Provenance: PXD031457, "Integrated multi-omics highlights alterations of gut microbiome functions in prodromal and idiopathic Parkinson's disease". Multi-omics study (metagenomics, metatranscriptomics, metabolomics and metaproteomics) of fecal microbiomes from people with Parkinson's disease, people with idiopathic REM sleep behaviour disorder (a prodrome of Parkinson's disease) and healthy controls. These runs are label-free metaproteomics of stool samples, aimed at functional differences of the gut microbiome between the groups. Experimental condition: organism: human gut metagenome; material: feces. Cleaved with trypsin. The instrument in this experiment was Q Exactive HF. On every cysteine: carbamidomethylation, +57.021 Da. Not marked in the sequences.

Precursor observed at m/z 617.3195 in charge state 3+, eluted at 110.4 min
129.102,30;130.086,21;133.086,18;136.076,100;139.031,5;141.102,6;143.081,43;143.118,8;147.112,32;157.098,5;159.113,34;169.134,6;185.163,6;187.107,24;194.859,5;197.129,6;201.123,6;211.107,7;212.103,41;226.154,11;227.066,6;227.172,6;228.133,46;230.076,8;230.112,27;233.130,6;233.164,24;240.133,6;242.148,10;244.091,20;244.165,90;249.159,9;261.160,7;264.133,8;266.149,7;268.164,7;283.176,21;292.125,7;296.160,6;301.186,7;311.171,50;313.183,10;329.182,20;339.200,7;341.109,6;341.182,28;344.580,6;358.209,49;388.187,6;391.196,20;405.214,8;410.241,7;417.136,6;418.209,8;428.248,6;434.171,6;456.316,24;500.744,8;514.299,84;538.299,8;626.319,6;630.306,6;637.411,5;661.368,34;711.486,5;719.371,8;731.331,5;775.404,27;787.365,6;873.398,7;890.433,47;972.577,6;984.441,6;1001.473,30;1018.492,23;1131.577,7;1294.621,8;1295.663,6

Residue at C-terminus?
Lysine, written K.

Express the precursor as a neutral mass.
Mass (neutral) 1848.937 Da, computed as (m/z − 1.00728) × 3.

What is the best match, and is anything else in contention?
AASVVQYLQDNFGVNPK, 99%

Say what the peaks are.
147.112 y1, 244.165 y2, 358.209 y3, 514.299 y5, 661.368 y6, 775.404 y7, 890.433 y8, 1018.492 y9, 1131.577 y10, 143.081 b2, 230.112 b3, 329.182 b4, 428.248 b5, 719.371 b7, 129.102 y1-H2O, 130.086 y1-NH3, 226.154 y2-H2O, 341.182 y3-NH3, 873.398 y8-NH3, 1001.473 y9-NH3, 500.744 y9-H2O²⁺, 212.103 b3-H2O, 311.171 b4-H2O, 410.241 b5-H2O, 538.299 b6-H2O, 301.186 a4, 157.098 internal GV, 159.113 internal SV-CO, 187.107 internal SV, 228.133 internal VQ, 230.076 internal DN, 242.148 internal LQ, 244.091 internal QD, 264.133 internal QY-CO, 292.125 internal QY, 391.196 internal VQY, 405.214 internal QYL, 418.209 internal NFGV, 434.171 internal DNFG, 136.076 immonium Y

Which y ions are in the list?
y1, y2, y3, y5, y6, y7, y8, y9 and y10.

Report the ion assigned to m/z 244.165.
m/z 244.165, ion y2, the last 2 residues (PK), charge 1+.